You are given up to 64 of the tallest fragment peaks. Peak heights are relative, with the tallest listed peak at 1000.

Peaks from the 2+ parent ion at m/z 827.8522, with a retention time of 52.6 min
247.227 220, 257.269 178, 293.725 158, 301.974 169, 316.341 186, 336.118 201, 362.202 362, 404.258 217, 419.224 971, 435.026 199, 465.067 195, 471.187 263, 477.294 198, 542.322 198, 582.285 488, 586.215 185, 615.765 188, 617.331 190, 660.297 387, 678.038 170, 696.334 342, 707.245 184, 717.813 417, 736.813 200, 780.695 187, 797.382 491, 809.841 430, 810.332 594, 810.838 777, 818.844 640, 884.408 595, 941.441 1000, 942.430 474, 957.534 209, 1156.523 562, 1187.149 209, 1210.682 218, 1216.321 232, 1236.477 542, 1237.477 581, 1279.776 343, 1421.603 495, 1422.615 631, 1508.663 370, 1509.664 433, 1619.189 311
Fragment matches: 362.202 -> y3, 419.224 -> y4, 582.285 -> y5, 696.334 -> y6, 797.382 -> y7, 884.408 -> y8, 941.441 -> y9, 1156.523 -> y11, 660.297 -> y12^2, 717.813 -> y13^2, 336.118 -> b3, 586.215 -> b5, 1236.477 -> b11, 1421.603 -> b13, 818.844 -> parent-H2O^2, 1237.477 -> b11 13C, 1422.615 -> b13 13C
Peptide matches:
  GYDYSQGSTNYGKSQ [very high, 99%]
Mods: none
Theoretical neutral mass: 1653.6907 Da
Mass error: -0.5 ppm
Explained intensity: 53%
Bond coverage: 12 of 14
Protein's organism: Homo sapiens
Order not shown by the fragments: G1-Y2, S14-Q15

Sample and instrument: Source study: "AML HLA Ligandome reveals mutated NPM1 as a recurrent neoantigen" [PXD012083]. In terms of species, the sample is from Homo sapiens. Sample details: material: peripheral blood mononuclear cells; clinical group: acute myeloid leukemia; extract: HLA-bound peptides (immunoprecipitation). The workflow contained no protease digestion step. Fragmentation = CID.